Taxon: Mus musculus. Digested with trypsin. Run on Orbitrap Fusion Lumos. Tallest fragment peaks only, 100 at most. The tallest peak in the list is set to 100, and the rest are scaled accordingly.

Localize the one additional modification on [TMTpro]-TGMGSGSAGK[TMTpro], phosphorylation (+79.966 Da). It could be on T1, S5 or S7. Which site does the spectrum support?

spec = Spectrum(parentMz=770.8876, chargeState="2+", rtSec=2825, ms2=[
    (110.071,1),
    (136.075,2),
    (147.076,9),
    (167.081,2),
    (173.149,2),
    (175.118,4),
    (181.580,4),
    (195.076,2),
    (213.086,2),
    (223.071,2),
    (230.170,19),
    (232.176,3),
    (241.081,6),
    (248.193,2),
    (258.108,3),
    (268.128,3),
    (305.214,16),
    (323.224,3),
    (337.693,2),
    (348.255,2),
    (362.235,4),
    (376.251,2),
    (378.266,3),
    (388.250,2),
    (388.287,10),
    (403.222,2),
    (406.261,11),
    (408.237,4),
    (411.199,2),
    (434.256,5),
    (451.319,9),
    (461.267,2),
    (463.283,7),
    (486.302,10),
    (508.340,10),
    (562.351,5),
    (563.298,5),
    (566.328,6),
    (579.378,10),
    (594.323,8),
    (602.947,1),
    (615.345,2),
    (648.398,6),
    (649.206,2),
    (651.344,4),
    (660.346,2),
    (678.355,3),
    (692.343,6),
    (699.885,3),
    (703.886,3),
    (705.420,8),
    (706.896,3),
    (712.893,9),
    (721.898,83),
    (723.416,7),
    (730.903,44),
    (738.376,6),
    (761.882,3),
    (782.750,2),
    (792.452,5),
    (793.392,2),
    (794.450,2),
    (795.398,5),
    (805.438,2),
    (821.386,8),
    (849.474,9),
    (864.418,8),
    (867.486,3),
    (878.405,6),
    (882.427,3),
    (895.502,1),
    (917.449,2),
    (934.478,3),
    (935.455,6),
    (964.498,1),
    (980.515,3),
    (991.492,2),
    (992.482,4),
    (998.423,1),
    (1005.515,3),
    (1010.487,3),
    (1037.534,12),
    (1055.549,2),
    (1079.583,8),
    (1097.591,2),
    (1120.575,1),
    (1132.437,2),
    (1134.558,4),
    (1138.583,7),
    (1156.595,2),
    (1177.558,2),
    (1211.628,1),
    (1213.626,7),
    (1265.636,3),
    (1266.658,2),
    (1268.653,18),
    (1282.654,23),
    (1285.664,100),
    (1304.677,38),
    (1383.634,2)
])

Localization to S7 is in line with b5 at 738.376 and b6 at 795.398; localization to S5 is not. With the modification on S7 there is a fit to b1 at 406.261, b2 at 463.283 and b3 at 594.323; with it on T1 there is not. Assigned site S7: [TMTpro]-TGMGSGS[Phospho]AGK[TMTpro].

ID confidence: almost certain
Fragment ions: 305.214: whole tag, 378.266: a1, 406.261: b1, 451.319: y1, 463.283: b2, 508.340: y2, 562.351: y3-17, 566.328: a3, 579.378: y3, 594.323: b3, 648.398: y4-98, 651.344: b4, 705.420: y5-98, 721.898: precursor-98(2+), 738.376: b5, 761.882: precursor-18(2+), 792.452: y6-98, 795.398: b6, 849.474: y7-98, 864.418: b7-98, 935.455: b8-98, 980.515: y8-98, 992.482: b9-98, 1037.534: y9-98